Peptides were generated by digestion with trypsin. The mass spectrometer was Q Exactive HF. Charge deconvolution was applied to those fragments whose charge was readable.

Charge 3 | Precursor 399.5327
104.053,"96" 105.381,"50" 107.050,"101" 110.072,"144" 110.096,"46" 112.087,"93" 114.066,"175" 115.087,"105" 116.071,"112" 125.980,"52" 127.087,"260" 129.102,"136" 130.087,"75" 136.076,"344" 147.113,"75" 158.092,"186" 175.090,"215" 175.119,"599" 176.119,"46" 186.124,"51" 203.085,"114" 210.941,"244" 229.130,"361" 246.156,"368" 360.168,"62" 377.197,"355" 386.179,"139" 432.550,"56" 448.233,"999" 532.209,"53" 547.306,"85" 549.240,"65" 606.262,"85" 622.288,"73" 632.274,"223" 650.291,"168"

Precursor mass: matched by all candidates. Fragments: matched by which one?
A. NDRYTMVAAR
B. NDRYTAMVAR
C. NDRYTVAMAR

Choose C, NDRYTVAMAR. Match counts for b and y ions: 6 for A, 6 for B and 8 for C.

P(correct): 99%
Peak annotations: 448.233: y4, 175.119: y1, 246.156: y2, 229.130: y2-17, 377.197: y3, 136.076: Y immonium, 632.274: b5-18, 175.090: internal AM-28, 158.092: y1-17, 650.291: b5, 386.179: b3, 203.085: internal AM, 104.053: M immonium, 112.087: R-17 immonium, 547.306: y5, 549.240: b4, 360.168: y3-17